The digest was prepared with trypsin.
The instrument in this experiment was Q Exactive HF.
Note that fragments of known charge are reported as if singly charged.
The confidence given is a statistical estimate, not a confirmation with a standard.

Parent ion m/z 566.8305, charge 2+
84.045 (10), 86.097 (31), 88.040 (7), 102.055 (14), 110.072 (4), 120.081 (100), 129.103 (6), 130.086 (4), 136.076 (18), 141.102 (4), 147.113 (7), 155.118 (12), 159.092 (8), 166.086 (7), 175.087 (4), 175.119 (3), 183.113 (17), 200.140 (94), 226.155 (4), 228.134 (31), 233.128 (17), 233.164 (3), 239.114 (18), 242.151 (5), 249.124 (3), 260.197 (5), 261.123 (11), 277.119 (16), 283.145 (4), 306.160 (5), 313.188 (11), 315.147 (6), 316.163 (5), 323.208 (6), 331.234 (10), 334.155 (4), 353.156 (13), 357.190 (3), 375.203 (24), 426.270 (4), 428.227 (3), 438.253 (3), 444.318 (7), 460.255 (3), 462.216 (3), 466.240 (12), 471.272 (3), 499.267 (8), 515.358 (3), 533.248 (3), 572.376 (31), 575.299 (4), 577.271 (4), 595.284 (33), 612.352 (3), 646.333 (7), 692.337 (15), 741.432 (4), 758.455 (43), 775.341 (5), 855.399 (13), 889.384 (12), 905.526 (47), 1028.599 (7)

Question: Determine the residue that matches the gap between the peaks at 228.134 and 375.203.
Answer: A gap of 147.069 fits phenylalanine (F), residue mass 147.068.

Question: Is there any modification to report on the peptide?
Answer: No.

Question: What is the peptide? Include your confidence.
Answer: NLFWGALALK, confident, 99%

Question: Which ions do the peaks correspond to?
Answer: y1 = 147.113, y2 = 260.197, y3 = 331.234, y4 = 444.318, y5 = 515.358, y6 = 572.376, y7 = 758.455, y8 = 905.526, b2 = 228.134, b3 = 375.203, y1-H2O = 129.103, y1-NH3 = 130.086, y7-NH3 = 741.432, b3-H2O = 357.190, a2 = 200.140, int. GAL = 242.151, int. FW-CO = 306.160, int. GALA = 313.188, int. WGA = 315.147, int. FW = 334.155, int. WGAL = 428.227, int. FWGA = 462.216, imm L/I = 86.097, imm F = 120.081, imm W = 159.092

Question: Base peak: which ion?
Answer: mz=120.081; ion=imm F; description=the immonium ion of phenylalanine

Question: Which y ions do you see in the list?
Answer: y1, y2, y3, y4, y5, y6, y7 and y8.